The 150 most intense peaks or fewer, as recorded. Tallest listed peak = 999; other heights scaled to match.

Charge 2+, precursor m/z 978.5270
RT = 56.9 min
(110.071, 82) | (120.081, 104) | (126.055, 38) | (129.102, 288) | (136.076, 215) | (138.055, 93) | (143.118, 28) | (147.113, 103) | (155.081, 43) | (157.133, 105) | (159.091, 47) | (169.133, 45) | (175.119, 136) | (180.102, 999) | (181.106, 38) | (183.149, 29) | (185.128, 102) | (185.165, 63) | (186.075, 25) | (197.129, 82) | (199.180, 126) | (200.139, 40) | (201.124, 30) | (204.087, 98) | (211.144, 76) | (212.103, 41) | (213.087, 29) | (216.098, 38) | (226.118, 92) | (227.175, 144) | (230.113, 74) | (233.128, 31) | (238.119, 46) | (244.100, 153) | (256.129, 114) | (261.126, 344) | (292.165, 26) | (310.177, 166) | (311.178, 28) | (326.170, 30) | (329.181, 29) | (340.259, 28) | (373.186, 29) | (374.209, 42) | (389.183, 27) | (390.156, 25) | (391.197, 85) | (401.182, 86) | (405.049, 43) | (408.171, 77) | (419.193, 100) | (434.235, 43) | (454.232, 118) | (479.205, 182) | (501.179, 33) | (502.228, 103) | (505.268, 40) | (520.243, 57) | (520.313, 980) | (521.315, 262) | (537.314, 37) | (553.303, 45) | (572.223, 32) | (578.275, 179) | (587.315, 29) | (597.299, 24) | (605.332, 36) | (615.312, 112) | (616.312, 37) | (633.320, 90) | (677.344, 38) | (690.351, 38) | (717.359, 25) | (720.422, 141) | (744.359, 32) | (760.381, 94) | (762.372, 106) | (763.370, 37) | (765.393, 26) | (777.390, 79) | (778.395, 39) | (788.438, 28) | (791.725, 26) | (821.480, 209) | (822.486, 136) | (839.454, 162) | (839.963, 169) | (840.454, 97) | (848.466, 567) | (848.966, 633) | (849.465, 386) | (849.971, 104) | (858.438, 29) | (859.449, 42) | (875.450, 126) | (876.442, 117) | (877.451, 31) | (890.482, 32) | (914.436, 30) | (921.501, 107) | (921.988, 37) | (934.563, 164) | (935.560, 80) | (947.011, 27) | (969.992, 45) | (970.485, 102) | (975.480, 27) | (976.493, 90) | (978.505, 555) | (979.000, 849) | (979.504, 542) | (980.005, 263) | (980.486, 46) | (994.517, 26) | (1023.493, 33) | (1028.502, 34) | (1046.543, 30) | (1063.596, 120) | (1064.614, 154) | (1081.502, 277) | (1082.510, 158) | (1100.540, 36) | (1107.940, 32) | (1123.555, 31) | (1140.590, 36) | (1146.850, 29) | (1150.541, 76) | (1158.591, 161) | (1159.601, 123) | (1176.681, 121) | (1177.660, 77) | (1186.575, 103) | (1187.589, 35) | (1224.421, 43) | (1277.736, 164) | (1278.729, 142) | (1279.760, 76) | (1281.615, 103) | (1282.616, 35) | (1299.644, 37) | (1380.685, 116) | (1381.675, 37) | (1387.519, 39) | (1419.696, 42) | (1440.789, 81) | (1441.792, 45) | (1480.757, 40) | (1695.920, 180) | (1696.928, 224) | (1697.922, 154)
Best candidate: LM[Oxidation]PGTYTLEITSIPLYK
Match probability: 99%
Competing matches: nothing close
PTMs: oxidation on M2
Elemental formula: C91H146N18O27S
Mass error: +3.5 ppm
Matched intensity: 43%
Protein match: Fibrillin-2 (FBN2, P35556)
Position in protein: 2863-2879
Protein's organism: Homo sapiens
Precursor neutral mass: 1955.039 Da
Residues whose order the peaks leave open: P3-T5, S12-I13, P14-L15
Ions assigned:
m/z 147.113: y(1)
m/z 310.177: y(2)
m/z 520.313: y(4)
m/z 720.422: y(6)
m/z 821.480: y(7)
m/z 934.563: y(8)
m/z 1063.596: y(9)
m/z 1176.681: y(10)
m/z 1277.736: y(11)
m/z 1440.789: y(12)
m/z 1695.920: y(15)
m/z 848.466: y(15)++
m/z 921.988: y(16)++
m/z 261.126: b(2)
m/z 129.102: y(1)-H2O
m/z 292.165: y(2)-H2O
m/z 839.454: y(15)-H2O++
m/z 197.129: b(2)-CH4SO
m/z 615.312: b(6)-CH4SO
m/z 875.450: b(8)-H2O
m/z 233.128: a(2)
m/z 969.992: precursor-NH3++
m/z 238.119: PGT-H2O internal
m/z 256.129: PGT internal
m/z 374.209: PLY internal
m/z 419.193: PGTY internal
m/z 520.243: PGTYT internal
m/z 633.320: PGTYTL internal
m/z 136.076: immonium Y
m/z 311.178: y(2) iso1
m/z 521.315: y(4) iso1
m/z 616.312: b(6)-CH4SO iso1
m/z 822.486: y(7) iso1
m/z 839.963: y(15)-H2O++ iso1
m/z 848.966: y(15)++ iso1
m/z 849.465: y(15)++ iso2
m/z 849.971: y(15)++ iso3
m/z 935.560: y(8) iso1
m/z 970.485: precursor-NH3++ iso1
m/z 1278.729: y(11) iso1
m/z 1441.792: y(12) iso1
m/z 1696.928: y(15) iso1
m/z 1697.922: y(15) iso2

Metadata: The sample is from Homo sapiens. Protein digestion was performed with trypsin. Fragmentation technique: HCD.